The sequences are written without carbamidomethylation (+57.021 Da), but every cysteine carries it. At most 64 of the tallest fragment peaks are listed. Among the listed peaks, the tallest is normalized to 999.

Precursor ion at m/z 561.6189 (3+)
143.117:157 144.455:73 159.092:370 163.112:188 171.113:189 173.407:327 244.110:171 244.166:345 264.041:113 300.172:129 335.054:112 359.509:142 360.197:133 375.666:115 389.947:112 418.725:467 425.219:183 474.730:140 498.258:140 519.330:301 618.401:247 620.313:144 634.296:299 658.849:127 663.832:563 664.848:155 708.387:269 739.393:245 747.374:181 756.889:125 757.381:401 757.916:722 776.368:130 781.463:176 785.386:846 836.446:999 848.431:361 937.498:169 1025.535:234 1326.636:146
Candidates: {"LGWSDVEDYVFKPK": "99%"}
Modifications: none; Chemical formula: C80H115N17O23; Theoretical neutral mass: 1681.8352 Da; Share of listed intensity explained: 34%; Bond coverage: 9 of 13; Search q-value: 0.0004; From protein: FeS cluster assembly protein SufB (sufB, A0A0D8FY05); Measured neutral mass: 1681.835 Da; Order not fixed by the main ion series: D5-V6, E7-D8, F11-K12, P13-K14
Marked peaks: 143.117 a2 | 159.092 Imm-W | 171.113 b2 | 244.166 y2 | 519.330 y4 | 618.401 y5 | 620.313 y10²⁺ | 663.832 y11²⁺ | 781.463 y6 | 785.386 y13²⁺ | 1025.535 y8

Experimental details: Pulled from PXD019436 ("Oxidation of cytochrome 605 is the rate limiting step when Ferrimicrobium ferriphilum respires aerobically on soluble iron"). The sample was sourced from Ferrimicrobium acidiphilum DSM 19497. For digestion, trypsin was used. The mass spectrometer used was Orbitrap Fusion, with HCD as the fragmentation method.